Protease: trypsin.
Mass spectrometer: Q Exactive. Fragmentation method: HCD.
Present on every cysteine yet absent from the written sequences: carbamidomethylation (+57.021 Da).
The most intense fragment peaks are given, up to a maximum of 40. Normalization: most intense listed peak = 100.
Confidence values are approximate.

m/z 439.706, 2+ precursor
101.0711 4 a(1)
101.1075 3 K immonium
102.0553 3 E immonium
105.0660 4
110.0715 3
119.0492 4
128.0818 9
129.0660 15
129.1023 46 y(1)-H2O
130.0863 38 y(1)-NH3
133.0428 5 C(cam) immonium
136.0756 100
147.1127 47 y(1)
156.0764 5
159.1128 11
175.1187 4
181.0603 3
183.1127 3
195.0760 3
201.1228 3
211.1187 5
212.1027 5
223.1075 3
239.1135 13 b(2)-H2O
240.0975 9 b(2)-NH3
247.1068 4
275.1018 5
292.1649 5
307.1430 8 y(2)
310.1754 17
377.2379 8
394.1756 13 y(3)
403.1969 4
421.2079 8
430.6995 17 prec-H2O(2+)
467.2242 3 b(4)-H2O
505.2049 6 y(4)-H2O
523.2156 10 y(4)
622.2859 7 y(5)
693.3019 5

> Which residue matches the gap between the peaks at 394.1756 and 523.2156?
That is a gap of 129.0400, so it matches glutamate (E) (residue mass 129.0426).

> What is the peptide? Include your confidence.
QQVESCK [99%]

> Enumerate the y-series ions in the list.
y1, y2, y3, y4 and y5.

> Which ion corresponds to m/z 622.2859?
The peak at m/z 622.2859 is y(5): the last 5 residues (VESCK), charge 1+.